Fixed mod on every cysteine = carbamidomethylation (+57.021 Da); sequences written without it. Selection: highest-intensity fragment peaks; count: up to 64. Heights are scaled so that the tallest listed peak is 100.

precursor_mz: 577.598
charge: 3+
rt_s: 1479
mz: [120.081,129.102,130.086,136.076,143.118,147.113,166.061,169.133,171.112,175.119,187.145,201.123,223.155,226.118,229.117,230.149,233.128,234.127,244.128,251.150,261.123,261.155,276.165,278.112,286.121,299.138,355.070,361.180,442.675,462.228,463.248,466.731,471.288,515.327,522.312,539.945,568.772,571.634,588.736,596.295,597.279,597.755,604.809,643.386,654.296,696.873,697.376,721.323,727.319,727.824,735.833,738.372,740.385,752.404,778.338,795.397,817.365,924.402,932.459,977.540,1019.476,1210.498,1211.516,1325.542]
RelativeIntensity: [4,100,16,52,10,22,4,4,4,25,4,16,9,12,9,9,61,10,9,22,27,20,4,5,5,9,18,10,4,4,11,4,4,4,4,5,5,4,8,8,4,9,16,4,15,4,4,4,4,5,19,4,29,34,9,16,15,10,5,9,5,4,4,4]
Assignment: PYYNSSSHGNSLYNK (very strong, 99%)
PTMs: none
Monoisotopic mass: 1729.7696 Da
Observed mass: 1729.772 Da
Fragment ions: 147.113 = y(1)+, 261.155 = y(2)+, 738.372 = y(6)+, 795.397 = y(7)+, 932.459 = y(8)+, 466.731 = y(8)++, 1019.476 = y(9)+, 597.279 = y(11)++, 817.365 = y(14)++, 261.123 = b(2)+, 129.102 = y(1)-H2O+, 130.086 = y(1)-NH3+, 244.128 = y(2)-NH3+, 361.180 = y(6)-NH3++, 727.319 = y(13)-NH3++, 588.736 = b(11)-H2O++, 233.128 = a(2)+, 201.123 = internal-SL, 278.112 = internal-YN, 136.076 = imm Y, 727.824 = y(13)-NH3++ M+1

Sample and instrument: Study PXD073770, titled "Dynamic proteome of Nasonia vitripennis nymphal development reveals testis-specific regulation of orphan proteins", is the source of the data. Sample source (organism): Nasonia vitripennis. enzyme=trypsin. Instrument = Q Exactive HF.